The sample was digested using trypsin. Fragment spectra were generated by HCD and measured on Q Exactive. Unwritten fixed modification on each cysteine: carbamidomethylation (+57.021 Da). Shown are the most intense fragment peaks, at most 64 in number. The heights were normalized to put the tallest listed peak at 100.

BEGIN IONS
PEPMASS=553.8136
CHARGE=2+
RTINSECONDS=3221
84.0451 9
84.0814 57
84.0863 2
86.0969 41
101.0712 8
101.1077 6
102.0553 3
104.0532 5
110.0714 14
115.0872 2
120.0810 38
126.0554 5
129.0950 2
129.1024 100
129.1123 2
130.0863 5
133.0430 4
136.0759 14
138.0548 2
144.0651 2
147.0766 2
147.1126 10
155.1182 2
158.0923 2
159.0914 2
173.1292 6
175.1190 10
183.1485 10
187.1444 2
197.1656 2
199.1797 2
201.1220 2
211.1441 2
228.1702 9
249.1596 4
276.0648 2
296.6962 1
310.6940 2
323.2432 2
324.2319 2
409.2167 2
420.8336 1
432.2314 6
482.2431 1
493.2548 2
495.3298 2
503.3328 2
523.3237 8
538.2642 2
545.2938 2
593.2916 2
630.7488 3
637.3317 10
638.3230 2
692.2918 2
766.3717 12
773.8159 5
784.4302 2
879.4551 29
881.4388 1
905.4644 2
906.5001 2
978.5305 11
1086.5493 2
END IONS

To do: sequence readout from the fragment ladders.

The precursor has m/z 553.8136 and charge 2+, which gives a neutral mass of 1105.613 Da.

Here is the y series, read from the C-terminus and starting from water plus a proton (19.018):
y1 175.1190: +156.1012 = R
y3 409.2167: +234.0977 = maybe A + Y, or F + S, or H + P; order not shown
y4 538.2642: +129.0475 = E
y5 637.3317: +99.0675 = V
y6 766.3717: +129.0400 = E
y7 879.4551: +113.0834 = L/I
y8 978.5305: +99.0754 = V
MH+ exceeds the last y ion by 128.09, corresponding to K

These steps get as far as KVLEVE{234.0977}R, leaving the gaps open. I and L are not distinguished.

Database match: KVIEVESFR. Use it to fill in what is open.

SF accounts for the 234.0977 gap (calc. 234.100).
Calculated mass 1105.613 Da; observed 1105.613 Da.

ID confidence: almost certain
Interpreted peaks:
* 175.12 = y1+
* 409.22 = y3+
* 538.26 = y4+
* 637.33 = y5+
* 766.37 = y6+
* 879.46 = y7+
* 978.53 = y8+
* 228.17 = b2+
* 158.09 = y1-NH3+
* 211.14 = b2-NH3+
* 323.24 = b3-H2O+
* 324.23 = b3-NH3+
* 101.11 = a1+
* 545.29 = prec-NH3++
* 84.05 = imm. E-H2O
* 84.08 = imm. K-NH3
* 86.10 = imm. L/I
* 102.06 = imm. E
* 120.08 = imm. F
* 129.11 = imm. R